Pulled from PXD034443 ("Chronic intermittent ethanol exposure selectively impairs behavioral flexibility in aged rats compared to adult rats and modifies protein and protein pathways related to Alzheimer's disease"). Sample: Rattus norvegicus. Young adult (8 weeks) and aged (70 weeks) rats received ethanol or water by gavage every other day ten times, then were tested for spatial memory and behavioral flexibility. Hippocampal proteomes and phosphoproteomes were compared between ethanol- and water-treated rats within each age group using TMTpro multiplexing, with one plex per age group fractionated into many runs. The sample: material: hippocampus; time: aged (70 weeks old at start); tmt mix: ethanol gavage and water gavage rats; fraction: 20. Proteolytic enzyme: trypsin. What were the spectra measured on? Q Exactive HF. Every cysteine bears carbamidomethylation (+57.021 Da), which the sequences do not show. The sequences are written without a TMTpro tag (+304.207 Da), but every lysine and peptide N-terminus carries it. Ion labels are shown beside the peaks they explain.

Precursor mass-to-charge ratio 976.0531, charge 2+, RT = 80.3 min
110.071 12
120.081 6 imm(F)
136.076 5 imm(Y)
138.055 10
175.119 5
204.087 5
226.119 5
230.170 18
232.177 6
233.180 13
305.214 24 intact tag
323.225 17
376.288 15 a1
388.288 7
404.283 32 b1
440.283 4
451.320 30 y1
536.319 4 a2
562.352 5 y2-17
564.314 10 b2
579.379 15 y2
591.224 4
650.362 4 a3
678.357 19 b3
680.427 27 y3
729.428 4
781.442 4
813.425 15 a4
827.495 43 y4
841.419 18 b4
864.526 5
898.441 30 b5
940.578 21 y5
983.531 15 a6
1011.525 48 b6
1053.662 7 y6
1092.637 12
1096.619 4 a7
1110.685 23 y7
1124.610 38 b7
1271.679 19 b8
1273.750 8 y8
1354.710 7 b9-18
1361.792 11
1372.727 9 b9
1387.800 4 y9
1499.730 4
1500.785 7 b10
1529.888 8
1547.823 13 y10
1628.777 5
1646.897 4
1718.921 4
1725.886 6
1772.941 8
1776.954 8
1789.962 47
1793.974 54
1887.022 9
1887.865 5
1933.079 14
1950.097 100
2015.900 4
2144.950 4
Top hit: VCNYGLIFTQK - 99%
Elemental formula: C77[13C]14H145N17[15N]4O23S | Error: +1.2 ppm | Bond coverage: 10 of 10 | From protein: Non-selective voltage-gated ion channel VDAC3 (Vdac3, Q9R1Z0)